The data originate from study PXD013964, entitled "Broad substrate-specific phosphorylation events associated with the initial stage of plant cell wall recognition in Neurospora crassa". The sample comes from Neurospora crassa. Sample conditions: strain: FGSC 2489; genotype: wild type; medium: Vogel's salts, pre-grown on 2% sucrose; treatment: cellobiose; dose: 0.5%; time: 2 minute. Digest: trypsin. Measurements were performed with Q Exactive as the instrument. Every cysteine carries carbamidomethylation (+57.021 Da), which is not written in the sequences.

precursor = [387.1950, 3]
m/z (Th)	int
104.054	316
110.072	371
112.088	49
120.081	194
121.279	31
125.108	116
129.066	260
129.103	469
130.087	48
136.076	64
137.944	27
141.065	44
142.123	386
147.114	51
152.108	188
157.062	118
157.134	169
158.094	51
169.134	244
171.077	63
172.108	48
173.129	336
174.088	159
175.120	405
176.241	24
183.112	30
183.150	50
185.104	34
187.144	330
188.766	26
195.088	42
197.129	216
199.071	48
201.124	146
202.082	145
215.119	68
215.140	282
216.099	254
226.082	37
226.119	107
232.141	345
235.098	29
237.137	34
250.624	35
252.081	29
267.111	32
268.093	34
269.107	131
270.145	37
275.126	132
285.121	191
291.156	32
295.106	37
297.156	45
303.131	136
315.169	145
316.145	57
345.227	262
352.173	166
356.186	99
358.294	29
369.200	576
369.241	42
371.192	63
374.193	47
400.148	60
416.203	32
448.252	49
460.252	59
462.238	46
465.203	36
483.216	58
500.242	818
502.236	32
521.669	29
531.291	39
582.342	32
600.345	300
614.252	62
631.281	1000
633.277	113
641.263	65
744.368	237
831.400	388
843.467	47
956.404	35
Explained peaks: y1 (175.120) | y2 (232.141) | y3 (369.200) | y3^2 (185.104) | y4 (500.242) | y4^2 (250.624) | y5 (631.281) | y5^2 (316.145) | y6 (744.368) | y7 (831.400) | y7^2 (416.203) | b2 (215.140) | y1-17 (158.094) | y3-17 (352.173) | y4-17 (483.216) | y5-17 (614.252) | b2-18 (197.129) | a2 (187.144) | internal SL-28 (173.129) | internal NS-28 (174.088) | internal SL-18 (183.112) | internal HG (195.088) | internal SL (201.124) | internal NS (202.082) | internal TN (216.099) | internal MH (269.107) | internal TNS-18 (285.121) | internal NSL-18 (297.156) | internal TNS (303.131) | internal NSL (315.169) | internal MMH (400.148) | M immonium (104.054) | H immonium (110.072) | R-17 immonium (112.088)
Candidate: LTNSLMMHGR
Estimated confidence: 0.99
PTMs: none
Chemical formula: C47H82N16O14S2
Precursor mass error: -0.5 ppm
Backbone bonds with an ion: 8 of 9
From protein: Small ribosomal subunit protein uS7 (rps-5, Q7RVI1)
Position in protein: 81-90
Observed mass: 1158.563 Da
Stretches of unproven order: L1-T2